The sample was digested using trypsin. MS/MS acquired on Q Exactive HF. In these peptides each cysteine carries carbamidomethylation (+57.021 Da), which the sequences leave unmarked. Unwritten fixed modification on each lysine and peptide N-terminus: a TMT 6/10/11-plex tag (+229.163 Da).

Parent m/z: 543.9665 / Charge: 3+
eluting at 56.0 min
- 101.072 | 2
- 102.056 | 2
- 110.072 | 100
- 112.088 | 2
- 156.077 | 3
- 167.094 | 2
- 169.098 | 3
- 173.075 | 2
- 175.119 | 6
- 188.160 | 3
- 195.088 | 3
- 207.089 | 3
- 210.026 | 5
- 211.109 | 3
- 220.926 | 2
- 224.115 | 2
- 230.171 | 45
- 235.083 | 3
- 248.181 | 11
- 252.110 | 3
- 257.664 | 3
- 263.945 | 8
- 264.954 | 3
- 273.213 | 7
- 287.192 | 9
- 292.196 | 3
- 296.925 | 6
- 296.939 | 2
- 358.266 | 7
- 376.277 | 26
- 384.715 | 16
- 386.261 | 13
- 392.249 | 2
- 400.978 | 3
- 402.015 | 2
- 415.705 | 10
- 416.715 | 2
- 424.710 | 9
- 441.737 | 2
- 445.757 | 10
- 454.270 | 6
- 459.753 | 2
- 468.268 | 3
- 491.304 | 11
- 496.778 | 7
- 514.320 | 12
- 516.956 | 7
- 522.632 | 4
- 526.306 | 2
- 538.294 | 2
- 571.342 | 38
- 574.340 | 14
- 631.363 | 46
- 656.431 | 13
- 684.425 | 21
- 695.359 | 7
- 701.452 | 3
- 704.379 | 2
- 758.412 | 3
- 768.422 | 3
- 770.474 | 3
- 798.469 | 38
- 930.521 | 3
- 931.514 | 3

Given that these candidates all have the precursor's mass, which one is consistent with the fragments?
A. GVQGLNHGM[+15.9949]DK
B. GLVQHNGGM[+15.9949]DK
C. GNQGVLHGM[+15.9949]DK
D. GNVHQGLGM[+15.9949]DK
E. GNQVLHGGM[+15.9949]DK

A
In terms of matched b and y ions, the counts are 12 for A, 6 for B, 8 for C, 6 for D and 6 for E.

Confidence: confident, 99%
Peak identities: {"immonium Q": 101.07, "immonium H": 110.07, "HG-CO internal": 167.09, "HG internal": 195.09, "NH-CO internal": 224.12, "intact tag": 230.17, "NH internal": 252.11, "b1": 287.19, "a2": 358.27, "y1": 376.28, "y5-CH4SO²⁺": 384.72, "b2": 386.26, "y5²⁺": 416.72, "b7-NH3²⁺": 459.75, "b7²⁺": 468.27, "y2": 491.30, "b8²⁺": 496.78, "b3": 514.32, "p-CH4SO³⁺": 522.63, "p-NH3³⁺": 538.29, "b4": 571.34, "y3-CH4SO": 574.34, "y4-CH4SO": 631.36, "a5": 656.43, "b5": 684.43, "y4": 695.36, "y5-CH4SO": 768.42, "a6": 770.47, "b6": 798.47}